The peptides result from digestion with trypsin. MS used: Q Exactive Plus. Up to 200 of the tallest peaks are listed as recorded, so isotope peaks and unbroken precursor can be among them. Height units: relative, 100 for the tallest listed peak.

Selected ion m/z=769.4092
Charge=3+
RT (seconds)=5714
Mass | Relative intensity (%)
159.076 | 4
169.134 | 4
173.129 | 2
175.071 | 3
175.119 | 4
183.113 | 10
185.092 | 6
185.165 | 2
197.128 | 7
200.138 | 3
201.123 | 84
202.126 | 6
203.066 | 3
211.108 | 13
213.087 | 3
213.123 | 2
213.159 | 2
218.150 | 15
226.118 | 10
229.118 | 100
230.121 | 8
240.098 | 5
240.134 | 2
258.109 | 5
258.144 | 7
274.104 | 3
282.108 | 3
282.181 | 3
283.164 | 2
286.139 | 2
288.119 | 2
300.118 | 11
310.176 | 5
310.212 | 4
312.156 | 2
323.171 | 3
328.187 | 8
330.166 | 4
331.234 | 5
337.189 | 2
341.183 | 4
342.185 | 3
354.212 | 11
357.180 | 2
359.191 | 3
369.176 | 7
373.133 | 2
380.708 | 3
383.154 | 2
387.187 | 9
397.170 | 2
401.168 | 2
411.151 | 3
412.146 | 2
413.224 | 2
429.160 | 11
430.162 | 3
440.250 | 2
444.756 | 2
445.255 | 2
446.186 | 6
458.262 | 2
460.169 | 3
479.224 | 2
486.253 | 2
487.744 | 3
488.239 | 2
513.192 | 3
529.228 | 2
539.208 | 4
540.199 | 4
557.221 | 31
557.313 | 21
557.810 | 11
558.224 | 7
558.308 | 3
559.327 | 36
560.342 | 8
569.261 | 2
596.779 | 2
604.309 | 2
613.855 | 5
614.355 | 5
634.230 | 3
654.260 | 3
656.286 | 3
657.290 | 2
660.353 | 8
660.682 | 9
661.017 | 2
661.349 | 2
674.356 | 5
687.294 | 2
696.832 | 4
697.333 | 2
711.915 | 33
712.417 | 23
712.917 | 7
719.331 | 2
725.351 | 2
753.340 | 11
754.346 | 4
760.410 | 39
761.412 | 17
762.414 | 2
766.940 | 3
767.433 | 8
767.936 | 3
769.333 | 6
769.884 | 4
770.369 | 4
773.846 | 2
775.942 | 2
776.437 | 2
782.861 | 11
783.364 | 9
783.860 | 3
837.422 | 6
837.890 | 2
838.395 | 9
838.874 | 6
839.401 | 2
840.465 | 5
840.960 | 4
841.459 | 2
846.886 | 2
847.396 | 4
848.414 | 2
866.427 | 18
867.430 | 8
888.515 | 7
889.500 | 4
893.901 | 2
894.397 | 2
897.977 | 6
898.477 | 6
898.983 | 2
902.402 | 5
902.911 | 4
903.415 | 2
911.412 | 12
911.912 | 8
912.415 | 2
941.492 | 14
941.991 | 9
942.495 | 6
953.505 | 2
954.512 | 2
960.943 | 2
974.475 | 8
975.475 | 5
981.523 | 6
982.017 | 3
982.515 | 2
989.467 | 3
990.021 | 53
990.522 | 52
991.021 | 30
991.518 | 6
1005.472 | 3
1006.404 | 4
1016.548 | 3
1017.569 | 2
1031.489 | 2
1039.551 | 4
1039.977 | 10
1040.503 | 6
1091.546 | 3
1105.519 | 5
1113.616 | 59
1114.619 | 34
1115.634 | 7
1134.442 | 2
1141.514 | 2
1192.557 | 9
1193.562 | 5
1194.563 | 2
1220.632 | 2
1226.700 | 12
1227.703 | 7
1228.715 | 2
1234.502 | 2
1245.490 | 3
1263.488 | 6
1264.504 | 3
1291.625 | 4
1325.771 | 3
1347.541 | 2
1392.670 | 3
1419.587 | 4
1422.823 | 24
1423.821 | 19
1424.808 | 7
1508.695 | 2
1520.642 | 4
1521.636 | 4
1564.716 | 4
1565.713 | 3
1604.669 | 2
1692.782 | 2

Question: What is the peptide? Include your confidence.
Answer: EVVPSDEQPVLPQKPQFNVR (99%)

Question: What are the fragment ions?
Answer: y1 = 175.119 | y6 = 760.410 | y6(2+) = 380.708 | y7(2+) = 444.756 | y9 = 1113.616 | y9(2+) = 557.313 | y10 = 1226.700 | y10(2+) = 613.855 | y11 = 1325.771 | y12 = 1422.823 | y12(2+) = 711.915 | y13(2+) = 775.942 | y14(2+) = 840.465 | y15(2+) = 897.977 | y16(2+) = 941.492 | y17(2+) = 990.021 | y17(3+) = 660.353 | y18(2+) = 1039.551 | b2 = 229.118 | b3 = 328.187 | y13-NH3(2+) = 767.433 | b2-H2O = 211.108 | b3-H2O = 310.176 | a2 = 201.123 | int. VP-CO = 169.134 | int. SD-CO = 175.071 | int. PS = 185.092 | int. VL-CO = 185.165 | int. VP = 197.128 | int. SD = 203.066 | int. VL = 213.159 | int. QP = 226.118 | int. EQ-H2O = 240.098 | int. EQ = 258.109 | int. PSD-H2O = 282.108 | int. PSD = 300.118 | int. PVL = 310.212 | int. PQK = 354.212 | int. DEQ = 373.133 | int. PSDE = 429.160 | int. SDEQ = 460.169 | int. PSDEQ = 557.221 | a2+i = 202.126 | b2+i = 230.121 | int. PSDE+i = 430.162 | y7(2+)+i = 445.255 | y9(2+)+i = 557.810 | int. PSDEQ+i = 558.224 | y9(2+)+2i = 558.308 | y10(2+)+i = 614.355 | y17(3+)+i = 660.682 | y17(3+)+2i = 661.017 | y17(3+)+3i = 661.349 | y12(2+)+i = 712.417 | y12(2+)+2i = 712.917 | y6+i = 761.412 | y6+2i = 762.414 | y13-NH3(2+)+i = 767.936 | y13(2+)+i = 776.437 | y14(2+)+i = 840.960 | y14(2+)+2i = 841.459 | y15(2+)+i = 898.477 | y15(2+)+2i = 898.983 | y16(2+)+i = 941.991 | y16(2+)+2i = 942.495 | y17(2+)+i = 990.522 | y17(2+)+2i = 991.021 | y17(2+)+3i = 991.518 | y9+i = 1114.619 | y10+i = 1227.703 | y10+2i = 1228.715 | y12+i = 1423.821
Likely co-fragmented peptide: VETGVEQGDTVSMHYDPMIAK [z=3] - y2 = 218.150 | b3 = 330.166 | y3 = 331.234 | b4 = 387.187 | b5 = 486.253 | y5 = 559.327 | y6 = 674.356 | y7 = 837.422 | y8 = 974.475 | y9 = 1105.519 | y11 = 1291.625 | y12 = 1392.670 | y14 = 1564.716 | y15 = 1692.782